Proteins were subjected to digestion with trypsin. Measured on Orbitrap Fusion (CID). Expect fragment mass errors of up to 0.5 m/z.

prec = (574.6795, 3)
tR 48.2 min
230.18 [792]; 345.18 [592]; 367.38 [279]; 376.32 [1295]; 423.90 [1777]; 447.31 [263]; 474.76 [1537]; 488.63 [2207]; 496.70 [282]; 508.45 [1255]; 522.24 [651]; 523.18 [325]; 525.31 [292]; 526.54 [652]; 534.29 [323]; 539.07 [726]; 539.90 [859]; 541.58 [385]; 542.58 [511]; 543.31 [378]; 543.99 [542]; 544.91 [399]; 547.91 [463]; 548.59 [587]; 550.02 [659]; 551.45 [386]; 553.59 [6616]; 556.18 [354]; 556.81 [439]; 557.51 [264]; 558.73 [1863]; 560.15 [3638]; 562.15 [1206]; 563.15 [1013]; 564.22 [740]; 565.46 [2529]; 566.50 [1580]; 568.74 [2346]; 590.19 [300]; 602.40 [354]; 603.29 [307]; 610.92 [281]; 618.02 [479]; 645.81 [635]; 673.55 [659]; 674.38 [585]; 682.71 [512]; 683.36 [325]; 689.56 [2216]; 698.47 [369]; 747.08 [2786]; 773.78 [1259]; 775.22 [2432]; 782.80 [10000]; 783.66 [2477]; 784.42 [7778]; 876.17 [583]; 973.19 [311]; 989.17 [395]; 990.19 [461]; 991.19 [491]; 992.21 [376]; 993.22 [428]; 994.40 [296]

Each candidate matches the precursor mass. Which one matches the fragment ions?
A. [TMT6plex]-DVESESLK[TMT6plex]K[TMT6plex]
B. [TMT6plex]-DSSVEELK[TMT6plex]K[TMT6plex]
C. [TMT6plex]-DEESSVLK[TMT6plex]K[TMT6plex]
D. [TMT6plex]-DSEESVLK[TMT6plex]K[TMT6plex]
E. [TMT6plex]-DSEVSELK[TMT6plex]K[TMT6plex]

B
Matched b and y fragment ions: 8 for A, 13 for B, 10 for C, 9 for D and 11 for E.

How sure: very high
Peak labels: y1 +K[TMT6plex] 376.32 | y3²⁺ +LK[TMT6plex] 423.90 | y4²⁺ +E 488.63 | y6²⁺ +VE 602.40 | y8²⁺ +SS 689.56 | b1 +[TMT6plex]-D 345.18 | p-H2O³⁺ 568.74